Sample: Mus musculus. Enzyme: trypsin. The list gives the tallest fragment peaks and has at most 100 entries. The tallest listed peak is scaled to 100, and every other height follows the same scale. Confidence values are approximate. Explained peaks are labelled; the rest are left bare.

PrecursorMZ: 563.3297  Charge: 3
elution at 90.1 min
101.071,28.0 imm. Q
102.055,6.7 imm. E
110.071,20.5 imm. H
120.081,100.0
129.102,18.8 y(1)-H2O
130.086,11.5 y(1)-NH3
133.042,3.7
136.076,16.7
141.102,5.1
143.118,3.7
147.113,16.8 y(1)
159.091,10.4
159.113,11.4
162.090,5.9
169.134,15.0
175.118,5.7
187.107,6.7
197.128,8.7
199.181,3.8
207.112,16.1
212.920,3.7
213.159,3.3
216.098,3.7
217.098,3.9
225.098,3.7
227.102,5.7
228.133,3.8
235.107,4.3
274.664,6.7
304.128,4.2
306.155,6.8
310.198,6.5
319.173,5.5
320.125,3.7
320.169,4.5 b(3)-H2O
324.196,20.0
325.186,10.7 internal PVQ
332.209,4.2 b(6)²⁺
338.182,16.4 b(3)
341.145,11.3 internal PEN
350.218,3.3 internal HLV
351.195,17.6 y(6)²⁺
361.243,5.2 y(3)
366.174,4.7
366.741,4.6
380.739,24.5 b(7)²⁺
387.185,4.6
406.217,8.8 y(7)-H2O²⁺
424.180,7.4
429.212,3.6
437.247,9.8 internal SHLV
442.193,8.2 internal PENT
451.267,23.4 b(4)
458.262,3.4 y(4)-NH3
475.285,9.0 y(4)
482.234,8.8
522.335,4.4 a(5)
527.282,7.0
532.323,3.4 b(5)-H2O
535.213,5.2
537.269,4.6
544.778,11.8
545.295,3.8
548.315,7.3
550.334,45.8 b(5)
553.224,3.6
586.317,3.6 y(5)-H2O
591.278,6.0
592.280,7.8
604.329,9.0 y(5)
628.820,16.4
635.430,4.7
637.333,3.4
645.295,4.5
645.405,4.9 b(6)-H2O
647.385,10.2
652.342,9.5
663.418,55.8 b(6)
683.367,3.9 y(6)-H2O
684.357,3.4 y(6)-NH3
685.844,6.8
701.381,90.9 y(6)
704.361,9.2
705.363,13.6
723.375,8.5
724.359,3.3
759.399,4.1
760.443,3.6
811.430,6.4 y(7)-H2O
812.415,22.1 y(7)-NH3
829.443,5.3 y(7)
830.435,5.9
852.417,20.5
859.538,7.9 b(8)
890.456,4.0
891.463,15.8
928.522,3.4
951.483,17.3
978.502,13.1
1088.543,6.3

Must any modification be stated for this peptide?
Nope.

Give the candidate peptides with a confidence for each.
#1 ISHLVLPVQPENTLK - confident, 99%
Another precursor seems to contribute: DGFNPAHVEAGLYGSR, 3+, precursor 563.94. Ions: y(1) 175.118, y(3) 319.173, b(3) 320.125, y(4) 482.234, y(6) 652.342, y(7) 723.375, y(8) 852.417, y(9) 951.483, y(10) 1088.543